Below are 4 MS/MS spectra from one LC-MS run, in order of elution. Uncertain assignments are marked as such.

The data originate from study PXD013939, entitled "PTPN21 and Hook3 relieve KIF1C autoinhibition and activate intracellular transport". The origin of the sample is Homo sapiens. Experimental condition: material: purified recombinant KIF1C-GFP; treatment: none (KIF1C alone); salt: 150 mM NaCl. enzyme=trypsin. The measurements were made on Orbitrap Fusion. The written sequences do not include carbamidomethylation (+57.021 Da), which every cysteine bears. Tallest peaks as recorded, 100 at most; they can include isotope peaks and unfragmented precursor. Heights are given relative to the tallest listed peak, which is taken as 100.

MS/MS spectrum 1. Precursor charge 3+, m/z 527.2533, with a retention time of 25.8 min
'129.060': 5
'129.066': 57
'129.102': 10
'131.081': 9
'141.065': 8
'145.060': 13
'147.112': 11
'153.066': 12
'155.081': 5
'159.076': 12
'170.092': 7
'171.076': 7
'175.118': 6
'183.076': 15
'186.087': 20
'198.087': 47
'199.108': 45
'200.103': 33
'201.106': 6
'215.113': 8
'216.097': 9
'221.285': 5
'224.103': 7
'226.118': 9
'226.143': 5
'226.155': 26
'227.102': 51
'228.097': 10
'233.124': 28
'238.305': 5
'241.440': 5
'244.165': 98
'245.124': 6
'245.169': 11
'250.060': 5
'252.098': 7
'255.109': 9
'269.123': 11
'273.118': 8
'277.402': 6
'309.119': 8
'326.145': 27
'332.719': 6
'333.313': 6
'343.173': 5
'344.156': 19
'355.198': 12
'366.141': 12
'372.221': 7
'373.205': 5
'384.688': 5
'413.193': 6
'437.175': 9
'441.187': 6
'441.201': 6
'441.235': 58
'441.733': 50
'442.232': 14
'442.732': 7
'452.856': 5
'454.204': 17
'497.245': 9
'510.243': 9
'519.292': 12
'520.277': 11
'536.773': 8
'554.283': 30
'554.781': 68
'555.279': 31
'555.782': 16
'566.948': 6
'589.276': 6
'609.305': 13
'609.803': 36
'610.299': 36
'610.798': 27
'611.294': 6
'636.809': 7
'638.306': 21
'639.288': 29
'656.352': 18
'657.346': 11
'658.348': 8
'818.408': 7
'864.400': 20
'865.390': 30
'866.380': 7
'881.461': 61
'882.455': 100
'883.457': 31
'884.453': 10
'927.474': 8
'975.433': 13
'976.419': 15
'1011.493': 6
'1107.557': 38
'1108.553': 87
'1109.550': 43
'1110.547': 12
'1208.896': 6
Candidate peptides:
1. GAGSAQ[+0.9840]PEPQHFQPK | leaning
2. GAGSAQPEPQHFQPK picked at isotope +1 | doubtful
Fragment assignments for the first candidate: 129.066 is b2; 129.102 is y1-H2O; 147.112 is y1; 186.087 is b3; 198.087 is internal-AGS-H2O; 216.097 is internal-AGS; 226.155 is y2-H2O; 244.165 is y2; 245.124 is a4; 245.169 is y2 isotope; 255.109 is b4-H2O; 273.118 is b4; 326.145 is b5-H2O; 344.156 is b5; 355.198 is y3-NH3; 372.221 is y3; 413.193 is internal-QHF; 441.235 is y7++; 441.733 is y7++ isotope; 442.232 is y7++ 2nd isotope; 442.732 is y7++ 3rd isotope; 497.245 is y8-NH3++; 510.243 is internal-PQHF; 519.292 is y4; 554.283 is y9++; 589.276 is internal-PEPQH; 609.803 is y10-H2O++; 638.306 is internal-PQHFQ; 656.352 is y5; 881.461 is y7; 1107.557 is y9

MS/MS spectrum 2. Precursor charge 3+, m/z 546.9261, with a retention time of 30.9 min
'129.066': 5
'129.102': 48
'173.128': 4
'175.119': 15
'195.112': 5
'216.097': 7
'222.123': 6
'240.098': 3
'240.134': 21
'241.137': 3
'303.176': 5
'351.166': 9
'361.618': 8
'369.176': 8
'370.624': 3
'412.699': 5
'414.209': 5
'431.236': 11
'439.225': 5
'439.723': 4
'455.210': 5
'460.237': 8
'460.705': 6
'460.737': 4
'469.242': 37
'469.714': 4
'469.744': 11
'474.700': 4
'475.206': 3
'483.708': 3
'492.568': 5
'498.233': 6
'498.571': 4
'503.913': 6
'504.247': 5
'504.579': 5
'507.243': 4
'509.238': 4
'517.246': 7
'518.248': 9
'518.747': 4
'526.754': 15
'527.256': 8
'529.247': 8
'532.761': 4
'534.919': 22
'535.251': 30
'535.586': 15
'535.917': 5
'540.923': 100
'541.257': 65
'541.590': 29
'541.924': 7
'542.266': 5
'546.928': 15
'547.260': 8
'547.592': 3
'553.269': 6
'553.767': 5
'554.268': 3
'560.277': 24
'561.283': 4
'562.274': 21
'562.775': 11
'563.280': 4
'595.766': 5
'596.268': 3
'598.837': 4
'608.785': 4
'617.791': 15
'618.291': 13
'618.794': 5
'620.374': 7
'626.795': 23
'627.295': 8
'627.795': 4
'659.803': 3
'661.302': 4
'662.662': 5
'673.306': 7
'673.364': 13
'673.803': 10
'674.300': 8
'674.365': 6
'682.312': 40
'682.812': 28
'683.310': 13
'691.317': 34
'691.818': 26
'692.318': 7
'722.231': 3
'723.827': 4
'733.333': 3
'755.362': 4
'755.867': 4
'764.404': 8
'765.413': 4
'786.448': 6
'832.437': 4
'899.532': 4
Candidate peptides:
1. EKEEADLLLEQQR with a calcium ion in place of two protons (+37.947 Da) (unlocalised) | fairly confident
Fragment assignments: 175.119 is y1; 240.134 is b2-H2O; 241.137 is b2-H2O isotope; 303.176 is y2; 361.618 is b6-H2O++; 369.176 is b3-H2O; 370.624 is b6++; 414.209 is y3-NH3; 431.236 is y3; 474.700 is b8-H2O++; 475.206 is b8-H2O++ isotope; 483.708 is b8++; 503.913 is y12+++; 504.247 is y12+++ isotope; 504.579 is y12+++ 2nd isotope; 518.248 is y8-NH3++; 518.747 is y8-NH3++ isotope; 526.754 is y8++; 527.256 is y8++ isotope; 540.923 is parent-H2O+++; 541.257 is parent-H2O+++ isotope; 541.590 is parent-H2O+++ 2nd isotope; 541.924 is parent-H2O+++ 3rd isotope; 542.266 is y4-H2O; 546.928 is parent+++; 547.260 is parent+++ isotope; 547.592 is parent+++ 2nd isotope; 553.269 is y9-H2O++; 553.767 is y9-H2O++ isotope; 554.268 is y9-H2O++ 2nd isotope; 560.277 is y4; 561.283 is y4 isotope; 562.274 is y9++; 562.775 is y9++ isotope; 563.280 is y9++ 2nd isotope; 595.766 is b10-H2O++; 596.268 is b10-H2O++ isotope; 617.791 is y10-H2O++; 618.291 is y10-H2O++ isotope; 618.794 is y10-H2O++ 2nd isotope; 626.795 is y10++; 627.295 is y10++ isotope; 627.795 is y10++ 2nd isotope; 673.364 is y5; 674.365 is y5 isotope; 682.312 is y11-H2O++; 682.812 is y11-H2O++ isotope; 683.310 is y11-H2O++ 2nd isotope; 691.317 is y11++; 691.818 is y11++ isotope; 692.318 is y11++ 2nd isotope; 722.231 is b6-H2O; 723.827 is b12-H2O++; 755.362 is y12++; 755.867 is y12++ isotope; 786.448 is y6; 899.532 is y7

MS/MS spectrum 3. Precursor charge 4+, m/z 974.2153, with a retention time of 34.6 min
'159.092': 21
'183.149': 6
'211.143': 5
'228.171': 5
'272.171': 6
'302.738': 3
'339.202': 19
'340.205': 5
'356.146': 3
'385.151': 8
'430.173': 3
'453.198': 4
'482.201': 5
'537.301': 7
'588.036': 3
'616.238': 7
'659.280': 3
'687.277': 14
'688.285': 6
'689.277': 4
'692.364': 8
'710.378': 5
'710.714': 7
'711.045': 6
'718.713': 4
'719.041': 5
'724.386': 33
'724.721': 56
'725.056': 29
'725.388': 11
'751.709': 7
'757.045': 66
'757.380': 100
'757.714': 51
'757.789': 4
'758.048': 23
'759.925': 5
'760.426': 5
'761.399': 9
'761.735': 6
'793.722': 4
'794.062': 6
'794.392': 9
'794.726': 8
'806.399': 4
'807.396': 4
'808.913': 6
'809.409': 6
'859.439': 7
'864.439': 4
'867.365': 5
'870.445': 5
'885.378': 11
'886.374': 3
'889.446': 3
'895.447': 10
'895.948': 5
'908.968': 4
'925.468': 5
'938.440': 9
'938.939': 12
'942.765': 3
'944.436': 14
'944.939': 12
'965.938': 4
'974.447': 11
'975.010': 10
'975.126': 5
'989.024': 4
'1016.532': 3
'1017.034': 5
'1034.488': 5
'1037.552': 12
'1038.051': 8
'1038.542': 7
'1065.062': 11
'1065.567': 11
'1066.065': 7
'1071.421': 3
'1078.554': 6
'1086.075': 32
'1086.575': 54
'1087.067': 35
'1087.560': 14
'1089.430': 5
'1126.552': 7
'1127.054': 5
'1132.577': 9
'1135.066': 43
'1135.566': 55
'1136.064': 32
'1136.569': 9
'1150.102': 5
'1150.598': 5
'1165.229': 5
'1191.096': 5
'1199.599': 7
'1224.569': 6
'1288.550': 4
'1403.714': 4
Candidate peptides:
1. ESWPGMGSGEAPTPLQPPEEVTPHPATPARRPPS[+79.9663]PR | doubtful
2. ESWPGMGSGEAPTPLQPPEEVTPHPAT[+79.9663]PARRPPSPR | doubtful
The peaks do not settle the modification site.
Fragment assignments for the first candidate: 159.092 is immonium W; 272.171 is y2; 339.202 is internal-PLQ; 340.205 is internal-PLQ isotope; 356.146 is internal-PEE; 385.151 is b3-H2O; 430.173 is internal-PGMGS; 453.198 is internal-PPEE; 482.201 is b4-H2O; 537.301 is internal-PTPLQ; 757.045 is y20+++; 757.380 is y20+++ isotope; 757.714 is y20+++ 2nd isotope; 758.048 is y20+++ 3rd isotope; 759.925 is y14-H3PO4++; 760.426 is y14-H3PO4++ isotope; 808.913 is y14++; 809.409 is y14++ isotope; 859.439 is y15++; 908.968 is y16++; 989.024 is y18-H3PO4++; 1037.552 is y19-H3PO4++; 1038.051 is y19-H3PO4++ isotope; 1071.421 is b11-H2O; 1086.075 is y20-H3PO4++; 1086.575 is y20-H3PO4++ isotope; 1089.430 is b11; 1126.552 is y20-NH3++; 1127.054 is y20-NH3++ isotope; 1135.066 is y20++; 1135.566 is y20++ isotope; 1136.064 is y20++ 2nd isotope; 1136.569 is y20++ 3rd isotope; 1150.102 is y21-H3PO4++; 1150.598 is y21-H3PO4++ isotope

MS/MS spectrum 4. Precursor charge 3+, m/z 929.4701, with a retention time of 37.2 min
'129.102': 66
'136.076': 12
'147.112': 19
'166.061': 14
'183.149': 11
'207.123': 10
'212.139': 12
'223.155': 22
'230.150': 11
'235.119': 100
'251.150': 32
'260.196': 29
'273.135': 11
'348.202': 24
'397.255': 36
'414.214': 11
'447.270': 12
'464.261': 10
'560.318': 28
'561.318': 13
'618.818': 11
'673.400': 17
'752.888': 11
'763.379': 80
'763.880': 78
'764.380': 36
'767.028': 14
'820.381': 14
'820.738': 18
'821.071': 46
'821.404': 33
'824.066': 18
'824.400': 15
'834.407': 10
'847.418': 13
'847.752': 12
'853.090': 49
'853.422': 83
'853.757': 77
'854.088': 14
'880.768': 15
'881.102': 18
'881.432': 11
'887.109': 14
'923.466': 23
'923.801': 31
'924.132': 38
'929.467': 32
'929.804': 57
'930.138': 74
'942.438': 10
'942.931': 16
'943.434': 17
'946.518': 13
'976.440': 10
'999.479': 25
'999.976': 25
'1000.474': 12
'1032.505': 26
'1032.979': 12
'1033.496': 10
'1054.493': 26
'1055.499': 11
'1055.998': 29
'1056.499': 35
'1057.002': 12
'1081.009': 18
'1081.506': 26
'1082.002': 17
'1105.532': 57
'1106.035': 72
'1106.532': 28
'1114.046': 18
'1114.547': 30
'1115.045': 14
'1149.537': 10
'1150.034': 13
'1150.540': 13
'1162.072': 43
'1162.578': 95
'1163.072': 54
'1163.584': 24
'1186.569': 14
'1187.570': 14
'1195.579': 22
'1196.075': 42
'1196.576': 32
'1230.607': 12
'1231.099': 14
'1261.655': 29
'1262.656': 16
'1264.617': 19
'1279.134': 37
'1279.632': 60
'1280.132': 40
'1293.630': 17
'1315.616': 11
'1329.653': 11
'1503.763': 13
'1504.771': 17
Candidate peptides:
1. KTPHLVNLNEDPLMSECLLYHIK + a sodium ion in place of a proton (+21.982 Da) (site open) | fairly confident
Fragment assignments: 129.102 is y1-H2O; 136.076 is immonium Y; 147.112 is y1; 212.139 is b2-H2O; 230.150 is b2; 260.196 is y2; 348.202 is internal-PHL; 397.255 is y3; 414.214 is internal-LYH; 447.270 is internal-PHLV; 464.261 is b4; 560.318 is y4; 561.318 is y4 isotope; 673.400 is y5; 820.738 is y20+++; 821.071 is y20+++ isotope; 821.404 is y20+++ 2nd isotope; 847.418 is b15-H2O++; 853.090 is y21+++; 853.422 is y21+++ isotope; 853.757 is y21+++ 2nd isotope; 854.088 is y21+++ 3rd isotope; 923.466 is parent-H2O+++; 923.801 is parent-H2O+++ isotope; 924.132 is parent-H2O+++ 2nd isotope; 929.467 is parent+++; 929.804 is parent+++ isotope; 930.138 is parent+++ 2nd isotope; 942.438 is y15++; 942.931 is y15++ isotope; 943.434 is y15++ 2nd isotope; 946.518 is y7; 1055.998 is y17++; 1056.499 is y17++ isotope; 1057.002 is y17++ 2nd isotope; 1105.532 is y18++; 1106.035 is y18++ isotope; 1106.532 is y18++ 2nd isotope; 1114.046 is b19++; 1114.547 is b19++ isotope; 1115.045 is b19++ 2nd isotope; 1162.072 is y19++; 1162.578 is y19++ isotope; 1163.072 is y19++ 2nd isotope; 1186.569 is b20-H2O++; 1195.579 is b20++; 1196.075 is b20++ isotope; 1196.576 is b20++ 2nd isotope; 1230.607 is y20++; 1231.099 is y20++ isotope; 1279.134 is y21++; 1279.632 is y21++ isotope; 1280.132 is y21++ 2nd isotope; 1293.630 is y10; 1329.653 is y22++; 1503.763 is y12; 1504.771 is y12 isotope